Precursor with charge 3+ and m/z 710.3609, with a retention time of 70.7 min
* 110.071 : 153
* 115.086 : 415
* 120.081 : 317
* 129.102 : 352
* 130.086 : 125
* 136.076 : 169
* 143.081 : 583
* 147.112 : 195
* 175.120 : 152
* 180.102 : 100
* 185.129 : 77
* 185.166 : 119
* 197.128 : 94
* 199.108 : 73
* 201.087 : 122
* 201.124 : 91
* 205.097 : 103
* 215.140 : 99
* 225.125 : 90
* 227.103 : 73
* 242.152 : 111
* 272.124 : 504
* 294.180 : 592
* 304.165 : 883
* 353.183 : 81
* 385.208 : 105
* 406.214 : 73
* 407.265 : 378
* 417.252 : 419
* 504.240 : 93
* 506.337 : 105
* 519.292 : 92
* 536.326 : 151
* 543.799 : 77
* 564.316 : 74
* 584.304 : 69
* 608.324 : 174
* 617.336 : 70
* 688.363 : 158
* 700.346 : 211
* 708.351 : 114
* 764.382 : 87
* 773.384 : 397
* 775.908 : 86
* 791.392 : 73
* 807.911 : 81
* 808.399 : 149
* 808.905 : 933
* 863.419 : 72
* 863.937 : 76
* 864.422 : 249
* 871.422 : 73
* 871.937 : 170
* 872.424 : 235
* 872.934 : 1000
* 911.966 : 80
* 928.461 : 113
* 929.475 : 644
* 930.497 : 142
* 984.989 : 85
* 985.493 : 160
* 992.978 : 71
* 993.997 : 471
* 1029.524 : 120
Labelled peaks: a2 = 115.086 | b2 = 143.081 | y1 = 175.120 | internal-AL = 185.129 | internal-AE = 201.087 | internal-LQ = 242.152 | b3 = 272.124 | y2 = 304.165 | b4 = 385.208 | y4 = 504.240 | y9++ = 543.799 | b6 = 584.304 | y10++ = 608.324 | y6 = 688.363 | y11-H2O++ = 700.346 | y12-H2O++ = 764.382 | y12++ = 773.384 | y13++ = 808.905 | y14-H2O++ = 863.937 | y14-NH3++ = 864.422 | y14++ = 872.934 | y15++ = 929.475 | y8 = 930.497 | y16-H2O++ = 984.989 | y16-NH3++ = 985.493 | y16++ = 993.997 | y17++ = 1029.524
Candidate: AAELQAQW(+15.99)ERLEALAEER
Reliability: 75%
Other contenders: none close

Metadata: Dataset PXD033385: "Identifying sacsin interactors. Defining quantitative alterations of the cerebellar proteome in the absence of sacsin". Organisms in this study: Homo sapiens and Mus musculus. The digest was prepared with trypsin. The peptide ions were fragmented by HCD.